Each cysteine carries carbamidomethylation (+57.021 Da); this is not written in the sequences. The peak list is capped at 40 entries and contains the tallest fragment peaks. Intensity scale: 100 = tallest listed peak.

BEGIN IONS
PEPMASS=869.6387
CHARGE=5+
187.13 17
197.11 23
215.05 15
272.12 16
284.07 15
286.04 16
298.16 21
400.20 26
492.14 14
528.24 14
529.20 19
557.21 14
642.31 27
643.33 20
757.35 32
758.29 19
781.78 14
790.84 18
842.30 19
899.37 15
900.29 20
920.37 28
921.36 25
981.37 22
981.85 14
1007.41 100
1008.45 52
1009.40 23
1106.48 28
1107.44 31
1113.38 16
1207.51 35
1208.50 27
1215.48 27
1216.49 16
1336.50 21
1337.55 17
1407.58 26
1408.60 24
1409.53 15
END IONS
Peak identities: 272.12: y(2) +PR; 400.20: y(3) +K; 529.20: y(4) +E; 642.31: y(5) +L; 757.35: y(6) +D; 920.37: y(7) +Y; 1007.41: y(8) +S; 1106.48: y(9) +V; 1207.51: y(10) +T; 1336.50: y(11) +E; 1407.58: y(12) +A; 981.85: y(17)++; 215.05: b(2) +LT; 1215.48: b(11); 1113.38: b(31)+++; 197.11: b(2)-H2O; 298.16: b(3)-H2O; 187.13: a(2); 758.29: y(6) iso1; 1008.45: y(8) iso1; 1208.50: y(10) iso1; 1216.49: b(11) iso1; 1337.55: y(11) iso1; 1408.60: y(12) iso1
Best candidate: LTTPLKEESTDVNLGLDLEGKEPEDNVAETVSYDLEKPR - probable
PTMs: none
Precursor error: +0.6 ppm
Share of listed intensity explained: 69%
Bond coverage: 14 of 38
Source protein: Translation initiation factor IF-2 (infB, Q10XM3)
Residues: 310-348
Protein's organism: Trichodesmium erythraeum
Order taken from the database: L1-T2, T3-D11, V12-E22, P23-V27, P38-R39

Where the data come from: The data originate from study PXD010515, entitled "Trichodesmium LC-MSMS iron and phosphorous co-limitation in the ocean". The material is from Trichodesmium erythraeum IMS101. Sample conditions: strain: IMS101. Protein cleavage by trypsin. MS instrument: Orbitrap Fusion. MS2 resolution: low (0.5 m/z tolerance).